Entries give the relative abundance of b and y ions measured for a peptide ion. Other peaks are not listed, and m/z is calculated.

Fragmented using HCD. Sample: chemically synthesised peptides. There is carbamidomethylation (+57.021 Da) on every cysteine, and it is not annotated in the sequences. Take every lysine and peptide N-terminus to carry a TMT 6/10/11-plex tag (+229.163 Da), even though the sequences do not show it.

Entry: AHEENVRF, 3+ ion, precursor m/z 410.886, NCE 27
166.086	7	y(1)
219.637	65	b(2)^2
284.158	42	b(3)^2
301.207	38	b(1)
322.187	19	y(2)
348.679	34	b(4)^2
397.196	5	y(6)^2
405.701	17	b(5)^2
421.256	15	y(3)
438.266	100	b(2)
455.235	3	b(6)^2
465.725	3	y(7)^2
535.299	50	y(4)
567.309	6	b(3)
664.341	38	y(5)
793.384	23	y(6)

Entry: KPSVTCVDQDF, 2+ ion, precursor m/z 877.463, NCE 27
166.086	4	y(1)
281.113	2	y(2)
409.172	5	y(3)
486.318	5	b(5)^2
524.199	2	y(4)
566.333	21	b(6)^2
587.428	30	b(1)
615.868	19	b(7)^2
673.381	82	b(8)^2
737.410	37	b(9)^2
771.513	1	b(3)
794.924	100	b(10)^2
870.581	6	b(4)
971.629	4	b(5)
1131.660	2	b(6)
1167.499	6	y(10)
1230.728	5	b(7)
1345.755	6	b(8)

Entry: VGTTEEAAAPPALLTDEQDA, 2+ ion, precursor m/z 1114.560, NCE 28
329.239	1	b(1)
333.140	2	y(3)
678.258	2	y(6)
717.398	2	b(5)
791.342	2	y(7)
846.441	4	b(6)
904.426	2	y(8)
917.478	8	b(7)
988.515	29	b(8)
1059.552	100	b(9)
1072.516	2	y(10)
1156.605	1	b(10)
1169.568	55	y(11)
1240.606	4	y(12)
1324.695	3	b(12)
1437.779	3	b(13)
1550.863	2	b(14)

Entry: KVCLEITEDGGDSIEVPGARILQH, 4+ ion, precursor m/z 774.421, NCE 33
156.077	45	y(1)
284.135	1	y(2)
294.218	2	b(1)^2
343.752	1	b(2)^2
423.767	4	b(3)^2
446.262	39	y(8)^2
480.309	3	b(4)^2
495.796	7	y(9)^2
510.303	2	y(4)
544.831	25	b(5)^2
560.317	2	y(10)^2
587.428	2	b(1)
601.373	37	b(6)^2
651.896	22	b(7)^2
660.375	1	y(12)^2
686.497	1	b(2)
716.418	26	b(8)^2
737.442	6	y(6)
773.931	43	b(9)^2
774.910	25	y(15)^2
794.463	7	y(7)
802.442	12	b(10)^2
830.953	12	b(11)^2
846.527	1	b(3)
862.460	1	b(20)^3
888.466	41	b(12)^2
891.516	100	y(8)
900.154	2	b(21)^3
931.982	43	b(13)^2
937.849	1	b(22)^3
959.611	1	b(4)
980.535	6	b(23)^3
988.524	5	b(14)^2
990.584	12	y(9)
1053.045	16	b(15)^2
1088.654	4	b(5)
1102.580	3	b(16)^2
1119.627	13	y(10)
1201.738	3	b(6)
1302.786	1	b(7)

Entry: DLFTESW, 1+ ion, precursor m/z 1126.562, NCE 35
205.097	3	y(1)
292.129	4	y(2)
345.197	100	b(1)
458.281	70	b(2)
605.350	52	b(3)
706.397	25	b(4)
835.440	28	b(5)
922.472	11	b(6)

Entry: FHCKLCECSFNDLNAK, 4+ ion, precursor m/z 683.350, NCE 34
337.668	3	b(3)^2
344.534	9	b(4)^3
376.276	70	y(1)
377.239	9	b(1)
382.228	6	b(5)^3
435.572	5	b(6)^3
447.313	77	y(2)
478.586	20	b(7)^3
514.298	12	b(2)
516.297	22	b(4)^2
531.930	12	b(8)^3
560.940	5	b(9)^3
561.356	100	y(3)
572.839	26	b(5)^2
647.977	6	b(11)^3
652.854	16	b(6)^2
674.328	2	b(3)
674.440	16	y(4)
686.320	15	b(12)^3
717.375	26	b(7)^2
797.391	15	b(8)^2
840.907	13	b(9)^2
903.510	5	y(6)
914.441	5	b(10)^2
971.462	4	b(11)^2
1028.976	15	b(12)^2

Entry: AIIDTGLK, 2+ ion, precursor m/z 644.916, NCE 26
301.207	43	b(1)
376.276	28	y(1)
414.291	51	b(2)
489.360	7	y(2)
527.375	27	b(3)
546.381	17	y(3)
642.402	100	b(4)
647.429	99	y(4)
743.450	13	b(5)
762.456	40	y(5)
800.472	8	b(6)
875.540	50	y(6)
913.556	17	b(7)
988.624	34	y(7)

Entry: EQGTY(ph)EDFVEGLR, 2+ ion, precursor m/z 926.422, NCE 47
175.119	100	y(1)
288.203	8	y(2)
345.224	64	y(3)
359.213	70	b(1)
474.267	10	y(4)
487.271	25	b(2)
544.293	21	b(3)
573.336	9	y(5)
645.341	20	b(4)
720.404	51	y(6)
835.431	10	y(7)
1017.413	5	b(6)
1132.440	16	b(7)

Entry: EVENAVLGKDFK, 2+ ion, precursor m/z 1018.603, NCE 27
359.213	19	b(1)
376.276	20	y(1)
458.281	15	b(2)
523.344	100	y(2)
587.324	22	b(3)
632.905	5	y(7)^2
638.371	18	y(3)
699.922	6	b(9)^2
701.367	13	b(4)
725.445	18	y(9)^2
757.435	58	b(10)^2
772.404	25	b(5)
789.966	7	y(10)^2
830.969	15	b(11)^2
839.501	34	y(11)^2
871.472	37	b(6)
984.556	38	b(7)
995.629	11	y(4)
1041.578	8	b(8)
1052.651	44	y(5)
1165.734	27	y(6)
1264.803	12	y(7)
1335.840	8	y(8)
1449.883	8	y(9)
1513.863	48	b(10)
1578.926	6	y(10)
1660.931	4	b(11)

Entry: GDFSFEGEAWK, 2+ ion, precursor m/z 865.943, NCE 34
287.192	14	b(1)
376.276	85	y(1)
402.219	100	b(2)
548.287	1	y(7)^2
549.287	25	b(3)
562.355	48	y(2)
633.392	53	y(3)
636.319	29	b(4)
762.435	7	y(4)
783.387	19	b(5)
819.456	52	y(5)
912.430	45	b(6)
948.499	19	y(6)
969.452	13	b(7)
1095.567	14	y(7)
1098.494	40	b(8)
1169.531	35	b(9)
1182.599	18	y(8)
1329.668	27	y(9)
1355.611	15	b(10)
1444.695	5	y(10)

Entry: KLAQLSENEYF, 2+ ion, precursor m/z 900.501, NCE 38
166.086	17	y(1)
329.150	18	y(2)
506.850	73	b(5)^2
550.366	74	b(6)^2
587.428	47	b(1)
614.887	79	b(7)^2
671.908	100	b(8)^2
700.512	23	b(2)
736.430	41	b(9)^2
771.549	26	b(3)
817.961	3	b(10)^2
899.608	38	b(4)
1012.692	14	b(5)
1099.724	8	b(6)
1228.767	6	b(7)
1342.809	5	b(8)

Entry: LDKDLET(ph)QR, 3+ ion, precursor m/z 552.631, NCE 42
175.119	49	y(1)
303.178	26	y(2)
343.254	9	b(1)
408.273	7	b(3)^2
458.281	27	b(2)
465.787	100	b(4)^2
522.329	26	b(5)^2
586.850	28	b(6)^2

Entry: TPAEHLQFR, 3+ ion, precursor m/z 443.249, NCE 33
175.119	23	y(1)
322.187	17	y(2)
331.218	56	b(1)
350.698	46	y(5)^2
383.208	67	b(5)^2
415.219	7	y(6)^2
439.750	6	b(6)^2
450.246	72	y(3)
450.738	2	y(7)^2
499.308	43	b(3)
503.780	6	b(7)^2
563.330	91	y(4)
628.350	100	b(4)
700.389	18	y(5)
765.409	5	b(5)
829.432	4	y(6)
900.469	2	y(7)
997.521	2	y(8)

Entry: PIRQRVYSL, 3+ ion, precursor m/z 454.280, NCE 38
132.102	100	y(1)
219.134	78	y(2)
298.708	50	b(3)^2
327.223	25	b(1)
362.737	14	b(4)^2
440.307	36	b(2)
440.788	22	b(5)^2
461.267	6	y(7)^2
490.322	8	b(6)^2
517.809	3	y(8)^2
571.853	8	b(7)^2
596.408	6	b(3)
637.367	8	y(5)
724.467	6	b(4)
765.425	22	y(6)